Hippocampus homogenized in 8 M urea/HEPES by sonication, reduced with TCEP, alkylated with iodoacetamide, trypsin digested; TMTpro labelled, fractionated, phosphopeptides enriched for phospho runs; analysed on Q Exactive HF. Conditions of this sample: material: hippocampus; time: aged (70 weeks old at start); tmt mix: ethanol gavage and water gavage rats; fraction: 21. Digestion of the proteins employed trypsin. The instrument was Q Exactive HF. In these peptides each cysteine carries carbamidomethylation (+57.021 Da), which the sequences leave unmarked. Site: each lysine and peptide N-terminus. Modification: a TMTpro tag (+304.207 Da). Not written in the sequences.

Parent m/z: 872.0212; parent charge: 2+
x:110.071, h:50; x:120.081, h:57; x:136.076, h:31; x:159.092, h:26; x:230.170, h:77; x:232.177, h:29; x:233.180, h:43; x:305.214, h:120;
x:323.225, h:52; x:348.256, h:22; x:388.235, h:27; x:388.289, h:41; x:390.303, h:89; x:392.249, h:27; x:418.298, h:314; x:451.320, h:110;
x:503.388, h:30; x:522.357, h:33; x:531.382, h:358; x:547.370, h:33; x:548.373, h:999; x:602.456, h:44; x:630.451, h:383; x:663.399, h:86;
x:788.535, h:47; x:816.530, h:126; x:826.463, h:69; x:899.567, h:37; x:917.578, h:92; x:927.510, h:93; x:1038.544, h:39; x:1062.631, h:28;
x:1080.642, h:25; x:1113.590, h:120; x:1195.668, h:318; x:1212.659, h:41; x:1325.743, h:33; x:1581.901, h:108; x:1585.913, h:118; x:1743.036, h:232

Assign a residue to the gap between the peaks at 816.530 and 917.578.
Between the peaks lies a gap of 101.048, matching threonine (T), for which the residue mass is 101.048.

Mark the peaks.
[(451.320, "y1"), (548.373, "y2"), (663.399, "y3"), (826.463, "y4"), (927.510, "y5"), (1113.590, "y6"), (1212.659, "y7"), (1325.743, "y8"), (418.298, "b1"), (531.382, "b2"), (630.451, "b3"), (816.530, "b4"), (917.578, "b5"), (1080.642, "b6"), (1195.668, "b7"), (899.567, "b5-H2O"), (1062.631, "b6-H2O"), (390.303, "a1"), (503.388, "a2"), (602.456, "a3"), (788.535, "a4"), (1743.036, "parent"), (136.076, "immonium Y"), (159.092, "immonium W"), (305.214, "intact tag")]

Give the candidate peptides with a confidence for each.
LLVWTYDPK
Assignment confidence: high

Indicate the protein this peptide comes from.
Tubulin gamma complex component 3 (Tubgcp3, A0A8I6GLP6), residues 395 to 403.

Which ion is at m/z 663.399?
m/z 663.399 corresponds to y3, i.e. the last 3 residues (DPK), charge 1+.

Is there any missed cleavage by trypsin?
No, none.

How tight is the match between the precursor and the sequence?
Calculated m/z: 872.0205; error: +0.8 ppm.